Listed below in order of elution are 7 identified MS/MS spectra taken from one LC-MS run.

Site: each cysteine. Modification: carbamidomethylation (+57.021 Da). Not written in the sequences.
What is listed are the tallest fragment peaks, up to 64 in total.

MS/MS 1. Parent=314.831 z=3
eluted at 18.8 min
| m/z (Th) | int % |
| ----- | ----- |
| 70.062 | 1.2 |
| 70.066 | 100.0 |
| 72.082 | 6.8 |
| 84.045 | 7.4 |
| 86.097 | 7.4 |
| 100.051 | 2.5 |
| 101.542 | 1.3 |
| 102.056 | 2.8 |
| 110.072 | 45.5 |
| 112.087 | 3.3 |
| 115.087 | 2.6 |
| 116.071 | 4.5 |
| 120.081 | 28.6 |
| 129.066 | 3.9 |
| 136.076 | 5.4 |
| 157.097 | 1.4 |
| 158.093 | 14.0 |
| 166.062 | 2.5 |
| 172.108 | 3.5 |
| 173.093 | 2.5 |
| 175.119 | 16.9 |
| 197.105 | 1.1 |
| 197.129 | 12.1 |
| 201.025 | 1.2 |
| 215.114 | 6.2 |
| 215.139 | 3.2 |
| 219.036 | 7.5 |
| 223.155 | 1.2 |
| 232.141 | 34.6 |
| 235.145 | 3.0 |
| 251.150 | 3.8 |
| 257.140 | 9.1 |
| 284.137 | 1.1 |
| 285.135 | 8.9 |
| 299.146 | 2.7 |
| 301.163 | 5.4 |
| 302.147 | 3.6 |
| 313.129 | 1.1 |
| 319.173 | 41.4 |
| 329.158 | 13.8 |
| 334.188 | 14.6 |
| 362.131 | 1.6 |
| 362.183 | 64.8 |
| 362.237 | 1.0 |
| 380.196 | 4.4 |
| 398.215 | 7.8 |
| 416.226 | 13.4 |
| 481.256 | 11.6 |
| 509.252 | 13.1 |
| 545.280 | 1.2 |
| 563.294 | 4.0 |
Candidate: EIHFPSGR (0.99)
Annotated peaks: Imm-P 70.066, Imm-E-18 84.045, Imm-L/I 86.097, a1 102.056, Imm-H 110.072, Imm-R-17 112.087, Imm-F 120.081, y1-17 158.093, y1 175.119, y2-17 215.114, a2 215.139, IH-28 internal 223.155, y2 232.141, IH internal 251.150, HF-28 internal 257.140, HF internal 285.135, y3-18 301.163, y3-17 302.147, y3 319.173, b3-18 362.183, b3 380.196, y4-18 398.215, y4 416.226, b4-18 509.252, y5-18 545.280, y5 563.294

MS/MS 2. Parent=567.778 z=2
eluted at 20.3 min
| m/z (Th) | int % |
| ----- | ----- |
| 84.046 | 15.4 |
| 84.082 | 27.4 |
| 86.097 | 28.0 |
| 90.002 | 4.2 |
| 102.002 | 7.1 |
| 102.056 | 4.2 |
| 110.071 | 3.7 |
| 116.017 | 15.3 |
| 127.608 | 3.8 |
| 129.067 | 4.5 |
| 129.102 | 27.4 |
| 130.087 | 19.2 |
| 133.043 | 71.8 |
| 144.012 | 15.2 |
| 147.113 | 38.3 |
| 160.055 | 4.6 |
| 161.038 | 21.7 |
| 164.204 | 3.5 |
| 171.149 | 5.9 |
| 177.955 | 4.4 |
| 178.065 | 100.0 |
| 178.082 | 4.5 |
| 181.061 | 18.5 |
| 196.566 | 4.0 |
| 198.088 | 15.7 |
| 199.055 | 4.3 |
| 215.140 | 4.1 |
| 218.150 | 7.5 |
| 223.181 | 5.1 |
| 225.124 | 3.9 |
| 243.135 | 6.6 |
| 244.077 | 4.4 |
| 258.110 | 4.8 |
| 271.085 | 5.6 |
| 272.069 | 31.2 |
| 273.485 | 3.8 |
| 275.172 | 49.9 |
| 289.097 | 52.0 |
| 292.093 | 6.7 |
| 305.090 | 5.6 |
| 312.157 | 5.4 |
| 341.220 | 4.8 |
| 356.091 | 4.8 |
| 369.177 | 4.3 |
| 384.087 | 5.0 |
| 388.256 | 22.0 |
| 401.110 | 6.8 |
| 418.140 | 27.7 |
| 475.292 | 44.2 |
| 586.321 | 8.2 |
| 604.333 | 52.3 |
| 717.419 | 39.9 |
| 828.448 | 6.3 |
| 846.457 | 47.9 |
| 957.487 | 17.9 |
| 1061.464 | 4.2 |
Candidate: CQELESLGAK (0.99)
Annotated peaks: Imm-E-18 84.046, Imm-K-17 84.082, Imm-L/I 86.097, Imm-E 102.056, GA internal 129.067, y1-18 129.102, y1-17 130.087, a1 133.043, y1 147.113, EL-28 internal 215.140, y2 218.150, EL-18 internal 225.124, EL internal 243.135, QE internal 258.110, b2-18 271.085, b2-17 272.069, y3 275.172, b2 289.097, y4 388.256, b3-17 401.110, b3 418.140, y5 475.292, y6-18 586.321, y6 604.333, y7 717.419, y8-18 828.448, y8 846.457, y9-17 957.487

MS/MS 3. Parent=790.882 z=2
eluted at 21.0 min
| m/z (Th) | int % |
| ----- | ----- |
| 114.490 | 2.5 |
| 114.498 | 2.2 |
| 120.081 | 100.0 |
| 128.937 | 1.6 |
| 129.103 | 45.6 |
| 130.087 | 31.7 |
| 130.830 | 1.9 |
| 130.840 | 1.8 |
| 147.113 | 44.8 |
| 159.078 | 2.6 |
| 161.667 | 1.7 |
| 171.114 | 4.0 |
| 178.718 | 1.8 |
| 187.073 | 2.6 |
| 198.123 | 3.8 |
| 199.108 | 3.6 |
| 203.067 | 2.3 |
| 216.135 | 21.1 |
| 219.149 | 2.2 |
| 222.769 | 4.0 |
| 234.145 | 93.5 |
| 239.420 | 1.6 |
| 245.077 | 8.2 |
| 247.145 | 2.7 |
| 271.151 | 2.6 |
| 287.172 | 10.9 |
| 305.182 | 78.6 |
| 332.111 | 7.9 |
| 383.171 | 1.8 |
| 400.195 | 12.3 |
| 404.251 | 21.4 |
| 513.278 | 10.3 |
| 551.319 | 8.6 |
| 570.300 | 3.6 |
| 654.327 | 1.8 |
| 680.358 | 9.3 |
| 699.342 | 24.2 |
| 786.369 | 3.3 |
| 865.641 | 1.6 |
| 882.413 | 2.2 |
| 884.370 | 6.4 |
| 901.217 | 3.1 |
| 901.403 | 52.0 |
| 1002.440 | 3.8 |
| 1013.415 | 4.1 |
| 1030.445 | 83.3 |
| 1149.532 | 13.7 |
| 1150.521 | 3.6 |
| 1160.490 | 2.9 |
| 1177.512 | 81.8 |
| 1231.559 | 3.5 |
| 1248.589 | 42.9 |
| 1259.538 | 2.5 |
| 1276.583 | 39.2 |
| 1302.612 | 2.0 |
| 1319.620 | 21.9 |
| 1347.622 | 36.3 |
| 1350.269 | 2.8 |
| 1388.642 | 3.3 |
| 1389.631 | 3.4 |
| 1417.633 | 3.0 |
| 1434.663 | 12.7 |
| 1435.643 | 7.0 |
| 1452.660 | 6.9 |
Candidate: RNELGESDEFVASK (0.99)
Annotated peaks: Imm-F 120.081, y1-18 129.103, y1-17 130.087, y1 147.113, AS internal 159.078, LG internal 171.114, GE internal 187.073, SD internal 203.067, y2-18 216.135, FV-28 internal 219.149, y2 234.145, DE internal 245.077, FV internal 247.145, b2 271.151, y3-18 287.172, y3 305.182, ESD internal 332.111, b3-17 383.171, b3 400.195, y4 404.251, b4 513.278, y5 551.319, b5 570.300, y6 680.358, b6 699.342, b7 786.369, y8 882.413, b8-17 884.370, b8 901.403, b9-17 1013.415, b9 1030.445, b10-17 1160.490, b10 1177.512, a11 1248.589, b11 1276.583, a12 1319.620, b12 1347.622, b13-17 1417.633, b13 1434.663

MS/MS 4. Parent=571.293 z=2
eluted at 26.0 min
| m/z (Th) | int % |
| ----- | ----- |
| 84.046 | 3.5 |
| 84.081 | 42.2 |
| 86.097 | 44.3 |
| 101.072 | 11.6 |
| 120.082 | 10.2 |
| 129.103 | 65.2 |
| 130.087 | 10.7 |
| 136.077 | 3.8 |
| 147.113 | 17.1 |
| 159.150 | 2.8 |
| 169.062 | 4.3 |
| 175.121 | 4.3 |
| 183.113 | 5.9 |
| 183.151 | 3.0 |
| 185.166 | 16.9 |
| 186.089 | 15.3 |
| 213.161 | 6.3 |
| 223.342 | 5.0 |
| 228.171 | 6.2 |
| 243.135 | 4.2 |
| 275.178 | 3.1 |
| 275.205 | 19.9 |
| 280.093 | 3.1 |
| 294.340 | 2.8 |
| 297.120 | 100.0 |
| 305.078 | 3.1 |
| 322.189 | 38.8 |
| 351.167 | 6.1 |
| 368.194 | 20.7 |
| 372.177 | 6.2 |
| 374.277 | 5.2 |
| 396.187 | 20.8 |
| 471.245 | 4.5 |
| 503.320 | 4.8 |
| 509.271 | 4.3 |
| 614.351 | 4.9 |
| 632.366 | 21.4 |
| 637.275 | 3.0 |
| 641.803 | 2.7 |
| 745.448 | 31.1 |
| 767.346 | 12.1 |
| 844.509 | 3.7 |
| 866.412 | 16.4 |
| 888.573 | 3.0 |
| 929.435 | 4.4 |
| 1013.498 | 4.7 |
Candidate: KFVCVADFR (0.90)
Annotated peaks: Imm-K-17 84.081, Imm-F 120.082, y1 175.121, y2 322.189, y6 767.346, y7 866.412, y8 1013.498

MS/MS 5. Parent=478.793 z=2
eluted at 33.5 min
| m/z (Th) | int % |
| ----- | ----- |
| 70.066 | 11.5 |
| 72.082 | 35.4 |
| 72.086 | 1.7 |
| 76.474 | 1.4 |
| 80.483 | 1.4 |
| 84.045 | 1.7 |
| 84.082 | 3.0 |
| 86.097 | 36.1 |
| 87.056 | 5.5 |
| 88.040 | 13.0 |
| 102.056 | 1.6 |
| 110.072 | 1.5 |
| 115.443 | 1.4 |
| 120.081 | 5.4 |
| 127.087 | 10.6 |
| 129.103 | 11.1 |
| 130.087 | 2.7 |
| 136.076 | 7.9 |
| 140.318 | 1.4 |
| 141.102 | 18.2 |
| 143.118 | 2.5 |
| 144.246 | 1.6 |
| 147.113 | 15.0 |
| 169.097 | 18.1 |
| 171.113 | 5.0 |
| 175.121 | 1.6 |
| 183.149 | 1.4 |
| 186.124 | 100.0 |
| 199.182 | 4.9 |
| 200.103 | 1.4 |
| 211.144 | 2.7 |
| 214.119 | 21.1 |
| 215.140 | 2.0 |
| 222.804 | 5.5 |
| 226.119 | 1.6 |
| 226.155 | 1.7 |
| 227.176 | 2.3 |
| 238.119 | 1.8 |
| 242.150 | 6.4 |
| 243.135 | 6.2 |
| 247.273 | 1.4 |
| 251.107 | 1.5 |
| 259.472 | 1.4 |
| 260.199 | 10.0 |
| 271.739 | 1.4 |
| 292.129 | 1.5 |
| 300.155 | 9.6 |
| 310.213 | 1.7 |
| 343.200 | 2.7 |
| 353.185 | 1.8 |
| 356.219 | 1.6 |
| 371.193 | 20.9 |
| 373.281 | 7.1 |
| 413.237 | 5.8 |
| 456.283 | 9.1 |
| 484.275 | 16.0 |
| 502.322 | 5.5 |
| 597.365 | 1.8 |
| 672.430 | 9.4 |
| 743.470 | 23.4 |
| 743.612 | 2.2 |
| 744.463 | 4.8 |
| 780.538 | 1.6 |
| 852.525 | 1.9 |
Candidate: NVAGIEIIK (0.99)
Annotated peaks: Imm-V 72.082, Imm-E-18 84.045, Imm-K-17 84.082, Imm-L/I 86.097, a1 87.056, Imm-E 102.056, y1-18 129.103, y1-17 130.087, VA-28 internal 143.118, y1 147.113, VA internal 171.113, a2 186.124, II-28 internal 199.182, b2 214.119, IE-28 internal 215.140, II internal 227.176, AGI internal 242.150, IE internal 243.135, y2 260.199, GIE internal 300.155, IEI internal 356.219, AGIE internal 371.193, y3 373.281, GIEI internal 413.237, y4 502.322, y6 672.430, y7 743.470

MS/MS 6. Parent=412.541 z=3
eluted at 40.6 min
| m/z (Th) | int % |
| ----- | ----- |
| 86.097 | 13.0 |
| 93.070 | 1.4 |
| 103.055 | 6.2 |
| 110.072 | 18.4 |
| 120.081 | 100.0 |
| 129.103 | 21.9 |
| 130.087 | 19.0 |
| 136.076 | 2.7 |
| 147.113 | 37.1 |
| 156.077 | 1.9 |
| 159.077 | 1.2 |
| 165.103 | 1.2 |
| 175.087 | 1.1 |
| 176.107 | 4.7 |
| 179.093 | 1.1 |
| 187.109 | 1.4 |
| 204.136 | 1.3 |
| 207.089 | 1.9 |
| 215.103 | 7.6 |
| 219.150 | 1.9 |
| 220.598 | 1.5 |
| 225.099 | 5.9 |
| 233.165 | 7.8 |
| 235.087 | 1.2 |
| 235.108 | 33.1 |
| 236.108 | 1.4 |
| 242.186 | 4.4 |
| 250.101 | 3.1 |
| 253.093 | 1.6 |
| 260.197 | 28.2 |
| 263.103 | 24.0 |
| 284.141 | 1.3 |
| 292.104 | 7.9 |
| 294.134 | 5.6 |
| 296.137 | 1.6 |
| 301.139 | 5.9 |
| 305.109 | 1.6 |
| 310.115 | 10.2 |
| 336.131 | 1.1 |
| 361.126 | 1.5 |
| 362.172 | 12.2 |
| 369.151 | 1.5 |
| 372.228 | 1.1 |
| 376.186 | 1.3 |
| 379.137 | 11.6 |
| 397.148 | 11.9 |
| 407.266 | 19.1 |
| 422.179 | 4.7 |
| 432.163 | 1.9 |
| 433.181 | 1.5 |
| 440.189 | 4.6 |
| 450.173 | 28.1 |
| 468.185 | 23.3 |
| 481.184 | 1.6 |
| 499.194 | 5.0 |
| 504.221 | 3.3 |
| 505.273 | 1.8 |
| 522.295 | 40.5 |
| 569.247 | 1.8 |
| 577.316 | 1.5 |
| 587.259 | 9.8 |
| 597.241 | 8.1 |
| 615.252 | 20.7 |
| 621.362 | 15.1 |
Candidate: GDHSAFVDFLK (0.99)
Annotated peaks: Imm-L/I 86.097, Imm-H 110.072, Imm-F 120.081, y1-18 129.103, y1-17 130.087, y1 147.113, SA internal 159.077, VD-28 internal 187.109, y3^2 204.136, HS-18 internal 207.089, VD internal 215.103, HS internal 225.099, DF-28 internal 235.108, y2-18 242.186, DH internal 253.093, y2 260.197, DF internal 263.103, b3-18 292.104, HSA internal 296.137, b3 310.115, FVD internal 362.172, a4 369.151, DFL internal 376.186, b4-18 379.137, b4 397.148, y3 407.266, a5 440.189, b5-18 450.173, b5 468.185, y4 522.295, a6 587.259, b6-18 597.241, b6 615.252, y5 621.362

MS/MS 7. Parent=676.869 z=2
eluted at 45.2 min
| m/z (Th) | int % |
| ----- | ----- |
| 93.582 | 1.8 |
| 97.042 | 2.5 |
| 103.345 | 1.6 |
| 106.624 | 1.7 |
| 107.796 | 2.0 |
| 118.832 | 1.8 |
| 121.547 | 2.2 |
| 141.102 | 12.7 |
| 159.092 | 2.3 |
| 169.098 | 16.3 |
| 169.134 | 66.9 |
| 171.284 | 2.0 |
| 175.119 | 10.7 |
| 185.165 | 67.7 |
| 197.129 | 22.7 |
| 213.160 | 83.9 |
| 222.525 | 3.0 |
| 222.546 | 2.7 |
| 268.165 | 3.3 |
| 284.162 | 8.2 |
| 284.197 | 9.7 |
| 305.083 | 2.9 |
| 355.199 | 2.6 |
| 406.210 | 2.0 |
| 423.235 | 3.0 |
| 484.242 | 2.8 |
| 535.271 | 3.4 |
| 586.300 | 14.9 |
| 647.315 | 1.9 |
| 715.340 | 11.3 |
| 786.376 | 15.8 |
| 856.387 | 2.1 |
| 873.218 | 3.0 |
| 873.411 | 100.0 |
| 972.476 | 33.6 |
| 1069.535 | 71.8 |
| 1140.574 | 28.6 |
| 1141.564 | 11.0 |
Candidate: VLAPVSAEYFTR (0.99)
Annotated peaks: AP-28 internal 141.102, AP internal 169.098, PV-28 internal 169.134, y1 175.119, a2 185.165, PV internal 197.129, b2 213.160, APV internal 268.165, PVS internal 284.162, b3 284.197, APVS internal 355.199, y3-17 406.210, y3 423.235, PVSAE internal 484.242, y9^2 535.271, y4 586.300, y5 715.340, y6 786.376, y7-17 856.387, y7 873.411, y8 972.476, y9 1069.535, y10 1140.574

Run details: The sample was taken from Sordaria macrospora. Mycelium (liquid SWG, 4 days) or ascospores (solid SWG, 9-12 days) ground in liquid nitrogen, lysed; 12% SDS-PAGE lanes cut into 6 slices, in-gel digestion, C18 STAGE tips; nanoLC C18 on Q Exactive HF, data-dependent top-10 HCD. Sample conditions: genotype: wild type; medium: SWG medium. Proteolysis: trypsin. The instrument in this experiment was Q Exactive HF; ions were fragmented by HCD.